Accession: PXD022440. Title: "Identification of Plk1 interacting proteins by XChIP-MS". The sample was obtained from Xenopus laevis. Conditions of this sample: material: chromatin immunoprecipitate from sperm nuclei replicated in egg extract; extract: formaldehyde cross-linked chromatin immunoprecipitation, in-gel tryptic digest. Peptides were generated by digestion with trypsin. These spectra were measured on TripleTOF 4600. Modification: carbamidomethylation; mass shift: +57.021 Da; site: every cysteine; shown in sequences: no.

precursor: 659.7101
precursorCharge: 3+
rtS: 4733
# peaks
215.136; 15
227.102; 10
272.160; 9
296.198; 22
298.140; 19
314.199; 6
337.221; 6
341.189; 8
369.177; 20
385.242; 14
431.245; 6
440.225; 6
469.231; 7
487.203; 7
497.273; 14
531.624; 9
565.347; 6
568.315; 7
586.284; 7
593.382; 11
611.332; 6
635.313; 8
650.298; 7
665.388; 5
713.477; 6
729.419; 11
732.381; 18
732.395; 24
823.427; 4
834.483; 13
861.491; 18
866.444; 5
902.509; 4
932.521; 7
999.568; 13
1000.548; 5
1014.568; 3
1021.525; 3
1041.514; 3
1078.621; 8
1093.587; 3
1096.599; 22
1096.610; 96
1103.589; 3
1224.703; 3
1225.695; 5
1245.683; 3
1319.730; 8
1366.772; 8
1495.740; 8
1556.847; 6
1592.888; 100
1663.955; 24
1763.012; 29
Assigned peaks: 1592.888 y17, 732.395 y8, 1096.599 y12, 296.198 b3-H2O, 369.177 internal APEA, 298.140 internal APE, 215.136 b2, 385.242 b4, 497.273 internal PEAAK, 272.160 internal TVA, 1366.772 y15, 932.521 y20++, 611.332 b6, 1556.847 b17-NH3, 902.509 y10, 1224.703 y13
Peptide candidates:
1) LTVAPEAAKPPGIPGSSSAVK: good
Modified residues: none
Theoretical neutral mass: 1976.0942 Da
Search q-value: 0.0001
Neutral mass: 1976.108 Da
Stretches of unproven order: V3-A4, P5-E6, G12-I13, P14-K21